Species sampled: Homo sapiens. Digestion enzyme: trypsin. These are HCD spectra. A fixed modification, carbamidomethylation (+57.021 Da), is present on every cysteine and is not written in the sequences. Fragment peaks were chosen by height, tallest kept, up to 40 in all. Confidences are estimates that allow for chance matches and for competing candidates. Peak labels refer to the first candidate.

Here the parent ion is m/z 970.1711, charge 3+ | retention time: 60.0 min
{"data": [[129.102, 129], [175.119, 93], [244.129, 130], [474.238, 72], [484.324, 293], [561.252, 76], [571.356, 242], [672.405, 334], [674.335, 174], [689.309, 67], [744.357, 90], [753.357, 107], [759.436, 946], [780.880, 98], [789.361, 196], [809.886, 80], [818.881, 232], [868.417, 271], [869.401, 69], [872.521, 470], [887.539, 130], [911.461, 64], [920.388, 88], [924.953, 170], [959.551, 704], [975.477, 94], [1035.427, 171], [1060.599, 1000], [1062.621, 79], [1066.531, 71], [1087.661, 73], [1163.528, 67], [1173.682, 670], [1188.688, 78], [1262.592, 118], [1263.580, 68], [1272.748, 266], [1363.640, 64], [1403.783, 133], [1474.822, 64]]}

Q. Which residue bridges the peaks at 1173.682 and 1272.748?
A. With a residue mass of 99.068, valine (V) matches the gap of 99.066.

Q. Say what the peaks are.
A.
175.119  y1 +R
484.324  y4 +PLV
571.356  y5 +S
672.405  y6 +T
759.436  y7 +S
872.521  y8 +L
959.551  y9 +S
1060.599  y10 +T
1173.682  y11 +L
1272.748  y12 +V
1403.783  y13 +M
1474.822  y14 +A
561.252  b5
674.335  b6 +L
789.361  b7 +D
1035.427  b9 +MD
1163.528  b10 +K
1262.592  b11 +V
1363.640  b12 +T
753.357  b14²⁺ +AA
818.881  b15²⁺ +M
868.417  b16²⁺ +V
924.953  b17²⁺ +L
975.477  b18²⁺ +T
744.357  b14-H2O²⁺
1066.531  b20-H2O²⁺
244.129  int DK
474.238  int MDKV

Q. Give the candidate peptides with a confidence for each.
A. {"KSSEELDMDKVTAAMVLTSLSTSPLVR": "firm"}

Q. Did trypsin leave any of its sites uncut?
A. Cleavage was missed after K1 and K10, for a total of 2.

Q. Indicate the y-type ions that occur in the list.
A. y1, y4, y5, y6, y7, y8, y9, y10, y11, y12, y13 and y14.

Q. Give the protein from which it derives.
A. Zinc finger protein 704 (ZNF704, Q6ZNC4), residues 75 to 101.

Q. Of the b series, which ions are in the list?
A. b5, b6, b7, b9, b10, b11, b12, b14, b15, b16, b17 and b18.